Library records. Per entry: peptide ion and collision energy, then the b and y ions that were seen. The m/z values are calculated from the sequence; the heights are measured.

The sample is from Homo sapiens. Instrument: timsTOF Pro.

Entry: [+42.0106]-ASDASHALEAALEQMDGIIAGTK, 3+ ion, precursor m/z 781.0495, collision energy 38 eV
462.707 <100%> "b9++"
489.303 <60%> "y5"
498.225 <12%> "b10++"
533.744 <81%> "b11++"
659.409 <86%> "y7"
682.279 <38%> "b7"
774.436 <38%> "y8"
795.363 <47%> "b8"
905.476 <20%> "y9"
924.406 <39%> "b9"
934.483 <36%> "y18++"
995.443 <69%> "b10"
1033.535 <44%> "y10"
1066.480 <30%> "b11"
1162.577 <31%> "y11"
1179.564 <49%> "b12"
1275.661 <34%> "y12"
1308.607 <30%> "b13"

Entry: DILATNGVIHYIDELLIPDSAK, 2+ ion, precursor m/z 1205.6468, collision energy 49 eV
305.182 <67%> "y3"
342.202 <45%> "b3"
413.239 <33%> "b4"
420.209 <25%> "y4"
514.287 <32%> "b5"
517.262 <42%> "y5"
630.346 <21%> "y6"
685.352 <4%> "b7"
784.420 <20%> "b8"
897.504 <21%> "b9"
985.556 <11%> "y9"
1034.563 <22%> "b10"
1197.626 <100%> "b11"
1310.710 <20%> "b12"
1376.731 <16%> "y12"
1425.737 <17%> "b13"

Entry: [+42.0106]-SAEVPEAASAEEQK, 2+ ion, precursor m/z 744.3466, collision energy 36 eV
275.171 <8%> "y2"
330.130 <100%> "b3"
429.198 <92%> "b4"
533.257 <83%> "y4"
604.294 <46%> "y5"
691.326 <78%> "y6"
762.363 <41%> "y7"
833.400 <100%> "y8"
962.443 <67%> "y9"
1059.495 <72%> "y10"
1158.564 <68%> "y11"

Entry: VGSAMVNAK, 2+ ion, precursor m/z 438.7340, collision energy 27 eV
315.166 <37%> "b4"
332.193 <60%> "y3"
446.207 <47%> "b5"
562.302 <100%> "y5"
633.339 <45%> "y6"
720.371 <37%> "y7"
777.392 <49%> "y8"

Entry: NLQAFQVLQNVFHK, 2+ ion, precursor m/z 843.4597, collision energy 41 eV
356.193 <97%> "b3"
427.230 <37%> "b4"
431.240 <33%> "y3"
574.298 <100%> "b5"
644.352 <26%> "y5"
702.357 <31%> "b6"
772.410 <24%> "y6"
801.425 <28%> "b7"
885.494 <54%> "y7"
914.509 <31%> "b8"
984.562 <29%> "y8"
1042.568 <51%> "b9"
1112.621 <62%> "y9"
1259.690 <31%> "y10"
1330.727 <12%> "y11"
1458.785 <18%> "y12"

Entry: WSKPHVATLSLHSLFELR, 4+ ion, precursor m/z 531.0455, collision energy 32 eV
288.203 <53%> "y2"
318.666 <100%> "b5++"
417.246 <42%> "y3"
551.306 <71%> "y9++"
554.301 <58%> "b10++"
564.314 <75%> "y4"
607.848 <80%> "y10++"
658.372 <25%> "y11++"
677.398 <94%> "y5"
679.372 <51%> "b12++"
735.394 <21%> "b6"
743.425 <60%> "y13++"
764.430 <99%> "y6"
901.489 <100%> "y7"
1014.573 <26%> "y8"
1101.605 <39%> "y9"
1214.689 <47%> "y10"
1315.737 <45%> "y11"
1386.774 <30%> "y12"

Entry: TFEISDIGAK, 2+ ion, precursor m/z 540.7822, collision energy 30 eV
378.166 <40%> "b3"
388.255 <100%> "y4"
491.250 <46%> "b4"
503.282 <32%> "y5"
590.314 <42%> "y6"
703.398 <28%> "y7"
832.441 <68%> "y8"
979.509 <38%> "y9"

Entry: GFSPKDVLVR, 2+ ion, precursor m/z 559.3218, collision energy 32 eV
274.187 <47%> "y2"
292.129 <53%> "b3"
387.271 <45%> "y3"
486.340 <45%> "y4"
601.367 <44%> "y5"
632.304 <36%> "b6"
729.462 <43%> "y6"
826.515 <100%> "y7"
844.456 <34%> "b8"
913.547 <46%> "y8"

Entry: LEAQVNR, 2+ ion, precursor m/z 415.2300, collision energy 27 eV
289.162 <64%> "y2"
388.230 <100%> "y3"
516.289 <77%> "y4"
587.326 <92%> "y5"
716.369 <86%> "y6"

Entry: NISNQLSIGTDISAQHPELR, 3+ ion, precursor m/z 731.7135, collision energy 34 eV
514.298 <100%> "y4"
557.268 <46%> "b5"
651.357 <44%> "y5"
662.336 <98%> "y12++"
762.394 <62%> "y14++"
779.416 <34%> "y6"
818.936 <92%> "y15++"
937.485 <19%> "y8"
983.503 <57%> "y18++"
1323.665 <21%> "y12"

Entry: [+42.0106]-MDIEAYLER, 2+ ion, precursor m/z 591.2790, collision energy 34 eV
289.085 <8%> "b2"
402.169 <22%> "b3"
417.246 <6%> "y3"
531.212 <38%> "b4"
580.309 <85%> "y4"
651.346 <100%> "y5"
780.389 <91%> "y6"
893.473 <39%> "y7"
1008.500 <6%> "y8"

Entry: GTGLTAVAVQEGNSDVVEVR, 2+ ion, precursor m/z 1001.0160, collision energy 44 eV
274.187 <65%> "y2"
403.230 <58%> "y3"
501.267 <100%> "b6"
502.298 <60%> "y4"
600.335 <52%> "b7"
601.367 <54%> "y5"
671.372 <50%> "b8"
716.394 <38%> "y6"
770.441 <65%> "b9"
803.426 <56%> "y7"
898.499 <42%> "b10"
917.469 <15%> "y8"
974.490 <14%> "y9"
1027.542 <22%> "b11"
1084.563 <66%> "b12"
1103.533 <44%> "y10"
1198.606 <27%> "b13"
1231.591 <46%> "y11"
1330.660 <53%> "y12"
1400.665 <23%> "b15"
1401.697 <33%> "y13"
1500.765 <49%> "y14"
1571.802 <33%> "y15"

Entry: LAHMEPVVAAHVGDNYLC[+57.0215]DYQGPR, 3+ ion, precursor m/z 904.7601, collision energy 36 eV
322.187 <51%> "b3"
453.228 <49%> "b4"
457.252 <42%> "y4"
578.800 <69%> "b11++"
582.270 <65%> "b5"
620.315 <40%> "y5"
628.334 <62%> "b12++"
656.845 <80%> "b13++"
679.323 <29%> "b6"
714.359 <66%> "b14++"
735.342 <49%> "y6"
771.380 <52%> "b15++"
778.844 <52%> "y13++"
847.373 <100%> "y14++"
895.373 <23%> "y7"
1008.457 <82%> "y8"
1019.534 <55%> "b10"
1046.983 <47%> "b19++"
1066.005 <71%> "y19++"
1196.047 <40%> "y21++"
1221.054 <32%> "b22++"
1457.611 <38%> "y12"